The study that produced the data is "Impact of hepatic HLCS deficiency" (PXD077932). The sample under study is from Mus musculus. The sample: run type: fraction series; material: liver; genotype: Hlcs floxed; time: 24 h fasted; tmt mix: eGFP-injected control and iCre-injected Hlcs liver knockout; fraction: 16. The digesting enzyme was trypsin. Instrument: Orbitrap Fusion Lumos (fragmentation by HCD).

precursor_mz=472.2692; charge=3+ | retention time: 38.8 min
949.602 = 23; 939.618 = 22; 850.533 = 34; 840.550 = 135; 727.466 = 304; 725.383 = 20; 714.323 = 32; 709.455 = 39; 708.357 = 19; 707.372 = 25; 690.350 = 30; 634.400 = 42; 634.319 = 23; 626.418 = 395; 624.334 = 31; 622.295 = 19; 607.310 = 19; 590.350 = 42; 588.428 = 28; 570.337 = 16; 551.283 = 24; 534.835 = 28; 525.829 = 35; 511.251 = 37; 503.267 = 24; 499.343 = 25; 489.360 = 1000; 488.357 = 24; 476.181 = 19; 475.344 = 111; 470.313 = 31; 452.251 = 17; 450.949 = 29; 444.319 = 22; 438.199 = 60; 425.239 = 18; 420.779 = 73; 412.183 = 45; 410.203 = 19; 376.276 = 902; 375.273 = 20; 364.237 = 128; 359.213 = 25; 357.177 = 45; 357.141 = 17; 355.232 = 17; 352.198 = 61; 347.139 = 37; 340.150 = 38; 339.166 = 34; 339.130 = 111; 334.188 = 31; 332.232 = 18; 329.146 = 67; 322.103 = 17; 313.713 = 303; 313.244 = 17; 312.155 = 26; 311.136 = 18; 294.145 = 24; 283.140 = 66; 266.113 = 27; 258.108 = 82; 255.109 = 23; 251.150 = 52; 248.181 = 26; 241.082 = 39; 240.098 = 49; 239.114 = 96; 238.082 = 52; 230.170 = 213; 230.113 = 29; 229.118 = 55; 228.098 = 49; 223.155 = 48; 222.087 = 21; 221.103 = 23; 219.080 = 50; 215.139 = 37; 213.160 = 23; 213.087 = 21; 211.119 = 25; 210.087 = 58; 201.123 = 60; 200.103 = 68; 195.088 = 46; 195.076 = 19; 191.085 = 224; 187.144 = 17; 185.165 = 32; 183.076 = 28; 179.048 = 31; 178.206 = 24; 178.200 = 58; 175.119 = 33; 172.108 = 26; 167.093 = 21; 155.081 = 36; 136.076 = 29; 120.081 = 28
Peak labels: 376.28 [y1 +K[TMT6plex]], 489.36 [y2 +L], 626.42 [y3 +H], 313.71 [y3++], 727.47 [y4 +T], 364.24 [y4++], 840.55 [y5 +L], 420.78 [y5++], 939.62 [y6 +V], 470.31 [y6++], 534.84 [y7++ +E], 219.08 [b2 +M[Oxidation]A], 347.14 [b3 +Q], 476.18 [b4 +E], 709.46 [y4-H2O], 355.23 [y4-H2O++], 525.83 [y7-H2O++], 590.35 [y8-NH3++], 155.08 [b2-CH4SO], 283.14 [b3-CH4SO], 412.18 [b4-CH4SO], 511.25 [b5-CH4SO], 624.33 [b6-CH4SO], 725.38 [b7-CH4SO], 191.09 [a2], 172.11 [int AQ-CO], 185.17 [int VL-CO], 187.14 [int LT-CO], 200.10 [int AQ], 201.12 [int EV-CO], 211.12 [int TH-CO], 213.16 [int VL], 215.14 [int LT], 221.10 [int TH-H2O], 223.16 [int HL-CO], 229.12 [int EV], 230.11 [int QE-CO], 239.11 [int TH], 240.10 [int QE-H2O], 251.15 [int HL], 258.11 [int QE], 311.14 [int AQE-H2O], 329.15 [int AQE], 334.19 [int LTH-H2O], 339.17 [int QEV-H2O], 352.20 [int LTH], 357.18 [int QEV], 230.17 [cleaved tag]
Best candidate: M[Oxidation]AQEVLTHLK[TMT6plex] (confidence 99%)
Modifications: oxidation on M1 and a TMT 6/10/11-plex tag on K10 | Formula: C59[13C]4H108N15[15N]O18S | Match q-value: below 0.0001 | Protein match: Exportin-1 (Xpo1, Q6P5F9) | Residues: 45-54 | Neutral mass: 1413.786 Da